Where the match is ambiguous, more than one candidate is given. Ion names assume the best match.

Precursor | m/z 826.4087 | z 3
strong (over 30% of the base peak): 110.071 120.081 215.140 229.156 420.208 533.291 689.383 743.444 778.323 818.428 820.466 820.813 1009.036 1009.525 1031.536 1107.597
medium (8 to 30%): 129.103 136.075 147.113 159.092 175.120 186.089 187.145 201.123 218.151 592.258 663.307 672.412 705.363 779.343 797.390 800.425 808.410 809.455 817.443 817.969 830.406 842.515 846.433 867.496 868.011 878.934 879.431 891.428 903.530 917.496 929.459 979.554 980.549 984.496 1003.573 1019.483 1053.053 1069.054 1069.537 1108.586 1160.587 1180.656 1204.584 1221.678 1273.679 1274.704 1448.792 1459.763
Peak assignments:
147.113 y1 +K
218.151 y2 +A
420.208 y4 +SD
533.291 y5 +L
689.383 y7 +GV
818.428 y8 +E
917.496 y9 +V
1031.536 y10 +N
1160.587 y11 +E
1273.679 y12 +L
215.140 b2 +LT
592.258 b5 +DDF
663.307 b6 +A
778.323 b7 +D
1019.483 b9 +LQ
129.103 y1-H2O
201.123 y2-NH3
800.425 y8-H2O
187.145 a2
120.081 immonium F
Best candidate: LTDDFADLQGQLENVEGVLSDAK [99%]
Share of listed intensity explained: 41% | Precursor neutral mass: 2476.204 Da | Residues the ladder does not order: L1-T2, D3-F5, L8-Q9, G10-Q11, G17-V18, S20-D21

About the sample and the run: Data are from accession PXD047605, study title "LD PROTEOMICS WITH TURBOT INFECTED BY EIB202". Sample source (organism): Scophthalmus maximus. Conditions of this sample: material: liver lipid droplets; time: 48 hours post-injection; treatment: PBS injection (control). Enzymatic digestion was performed using trypsin. Instrument: Q Exactive HF (fragmentation by HCD).